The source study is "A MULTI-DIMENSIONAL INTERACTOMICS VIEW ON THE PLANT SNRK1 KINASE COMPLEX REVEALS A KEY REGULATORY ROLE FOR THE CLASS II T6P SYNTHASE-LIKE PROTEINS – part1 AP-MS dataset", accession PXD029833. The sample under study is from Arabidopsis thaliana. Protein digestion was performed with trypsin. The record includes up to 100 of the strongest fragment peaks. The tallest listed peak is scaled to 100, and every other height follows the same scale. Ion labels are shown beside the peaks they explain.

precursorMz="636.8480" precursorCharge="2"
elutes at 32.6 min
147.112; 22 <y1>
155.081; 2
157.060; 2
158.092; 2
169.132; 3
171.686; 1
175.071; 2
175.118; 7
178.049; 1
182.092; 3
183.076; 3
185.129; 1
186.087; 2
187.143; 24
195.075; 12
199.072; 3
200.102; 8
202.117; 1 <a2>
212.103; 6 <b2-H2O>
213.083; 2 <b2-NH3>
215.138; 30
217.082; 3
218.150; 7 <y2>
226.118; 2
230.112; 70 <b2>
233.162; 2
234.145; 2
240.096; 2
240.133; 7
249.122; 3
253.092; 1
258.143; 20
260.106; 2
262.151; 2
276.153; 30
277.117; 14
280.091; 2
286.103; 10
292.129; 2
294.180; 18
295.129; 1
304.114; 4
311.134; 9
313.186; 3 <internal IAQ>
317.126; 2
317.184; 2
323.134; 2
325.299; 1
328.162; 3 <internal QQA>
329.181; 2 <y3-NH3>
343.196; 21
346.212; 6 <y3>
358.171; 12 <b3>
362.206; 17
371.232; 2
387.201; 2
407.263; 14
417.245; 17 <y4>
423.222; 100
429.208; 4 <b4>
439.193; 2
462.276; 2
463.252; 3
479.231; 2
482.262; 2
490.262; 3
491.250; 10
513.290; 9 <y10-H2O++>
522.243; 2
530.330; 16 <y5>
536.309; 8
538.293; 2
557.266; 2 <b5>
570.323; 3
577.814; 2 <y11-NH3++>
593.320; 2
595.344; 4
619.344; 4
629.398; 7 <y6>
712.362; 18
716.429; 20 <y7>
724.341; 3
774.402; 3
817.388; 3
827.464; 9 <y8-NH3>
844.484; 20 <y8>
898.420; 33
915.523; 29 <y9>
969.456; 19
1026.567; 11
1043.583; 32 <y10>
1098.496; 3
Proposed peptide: TQQAQSVIAQAK
Probability correct: 0.99
Also possible: nothing close
Mods: none
Formula: C53H93N17O19
Theoretical neutral mass: 1271.6834 Da
Precursor error: -1.5 ppm
Explained intensity: 35%
Bonds covered: 10 of 11
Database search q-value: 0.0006
Precursor neutral mass: 1271.681 Da
Order not fixed by the main ion series: T1-Q2